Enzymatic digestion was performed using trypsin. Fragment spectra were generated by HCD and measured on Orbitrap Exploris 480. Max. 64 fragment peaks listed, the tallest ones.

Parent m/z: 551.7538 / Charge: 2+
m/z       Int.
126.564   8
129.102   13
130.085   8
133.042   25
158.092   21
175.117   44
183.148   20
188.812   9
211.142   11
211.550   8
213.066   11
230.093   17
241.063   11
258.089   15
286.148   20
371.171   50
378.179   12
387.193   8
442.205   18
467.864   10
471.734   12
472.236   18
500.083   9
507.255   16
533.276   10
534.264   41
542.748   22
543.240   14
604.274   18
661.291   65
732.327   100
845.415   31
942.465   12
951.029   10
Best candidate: C[Carbamidomethyl]PIAGPEC[Carbamidomethyl]AK
Est. probability: 99%
Modifications: carbamidomethylation on C1 and carbamidomethylation on C8
Monoisotopic mass: 1101.4947 Da
Intensity explained: 65%
Bond coverage: 6 of 9
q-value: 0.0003
Measured neutral mass: 1101.493 Da
What each peak is:
* 378.18 = y3
* 604.27 = y5
* 661.29 = y6
* 732.33 = y7
* 845.42 = y8
* 942.47 = y9
* 471.73 = y9++
* 258.09 = b2
* 371.17 = b3
* 442.21 = b4
* 129.10 = y1-H2O
* 130.09 = y1-NH3
* 133.04 = a1
* 230.09 = a2
* 542.75 = parent-H2O++
* 543.24 = parent-NH3++
* 183.15 = int. PI-CO
* 211.14 = int. PI